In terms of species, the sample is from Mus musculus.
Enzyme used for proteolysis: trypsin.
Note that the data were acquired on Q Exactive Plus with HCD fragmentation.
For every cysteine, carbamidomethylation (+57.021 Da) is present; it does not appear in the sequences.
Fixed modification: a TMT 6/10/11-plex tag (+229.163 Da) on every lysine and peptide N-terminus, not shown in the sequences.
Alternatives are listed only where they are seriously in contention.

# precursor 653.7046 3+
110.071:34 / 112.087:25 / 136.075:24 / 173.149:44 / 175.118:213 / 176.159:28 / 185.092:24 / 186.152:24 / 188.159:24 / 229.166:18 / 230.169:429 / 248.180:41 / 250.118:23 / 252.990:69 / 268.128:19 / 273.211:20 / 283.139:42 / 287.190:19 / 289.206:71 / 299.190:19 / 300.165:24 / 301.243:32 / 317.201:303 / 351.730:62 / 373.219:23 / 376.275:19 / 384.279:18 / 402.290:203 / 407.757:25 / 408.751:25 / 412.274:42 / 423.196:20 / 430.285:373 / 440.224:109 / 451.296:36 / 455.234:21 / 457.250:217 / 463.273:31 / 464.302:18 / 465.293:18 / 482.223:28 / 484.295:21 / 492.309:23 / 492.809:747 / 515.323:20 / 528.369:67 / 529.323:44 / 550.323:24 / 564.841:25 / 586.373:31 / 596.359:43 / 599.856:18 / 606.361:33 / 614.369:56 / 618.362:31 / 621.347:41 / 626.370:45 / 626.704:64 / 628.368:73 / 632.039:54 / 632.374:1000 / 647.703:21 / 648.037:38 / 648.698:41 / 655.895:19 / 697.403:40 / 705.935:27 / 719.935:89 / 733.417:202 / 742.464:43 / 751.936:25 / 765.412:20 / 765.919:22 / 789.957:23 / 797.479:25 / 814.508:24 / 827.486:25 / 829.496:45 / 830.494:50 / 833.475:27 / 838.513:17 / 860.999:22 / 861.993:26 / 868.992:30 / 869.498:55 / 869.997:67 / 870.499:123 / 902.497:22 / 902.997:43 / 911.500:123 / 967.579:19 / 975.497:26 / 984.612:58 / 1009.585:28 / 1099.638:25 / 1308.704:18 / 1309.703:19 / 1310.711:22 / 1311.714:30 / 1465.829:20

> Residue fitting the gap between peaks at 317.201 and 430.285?
The gap is 113.084, which matches leucine or isoleucine (L/I), residue mass 113.084.

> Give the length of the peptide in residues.
A total of 14 residues.

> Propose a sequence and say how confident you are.
  SIPSM[+15.9949]VDGLKPGQR (very strong)

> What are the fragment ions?
imm(R-NH3) = 112.087, y1 = 175.118, cleaved tag = 230.169, internal PGQ = 283.139, a1 = 289.206, b1 = 317.201, a2 = 402.290, y5²⁺ = 407.757, b2-H2O = 412.274, b2 = 430.285, y4-NH3 = 440.224, y4 = 457.250, y6²⁺ = 464.302, y7-NH3²⁺ = 484.295, y7²⁺ = 492.809, internal GLK = 528.369, y8²⁺ = 550.323, a4 = 586.373, b4-H2O = 596.359, y9²⁺ = 599.856, b4 = 614.369, parent-CH4SO³⁺ = 632.374, parent-H2O³⁺ = 647.703, parent-NH3³⁺ = 648.037, b5-CH4SO = 697.403, y12-CH4SO²⁺ = 733.417, b10²⁺ = 751.936, y12²⁺ = 765.412, y12²⁺ isotope = 765.919, y5-NH3 = 797.479, y5 = 814.508, b7-CH4SO = 911.500, y7-NH3 = 967.579, b7 = 975.497, y7 = 984.612, y8 = 1099.638, y12-CH4SO = 1465.829

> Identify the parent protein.
DNA topoisomerase 2-alpha (Top2a, Q01320), residues 713 to 726.

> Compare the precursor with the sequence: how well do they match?
The calculated m/z is 653.7081, so the error is -5.4 ppm.

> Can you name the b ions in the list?
b1, b2, b4, b7 and b10.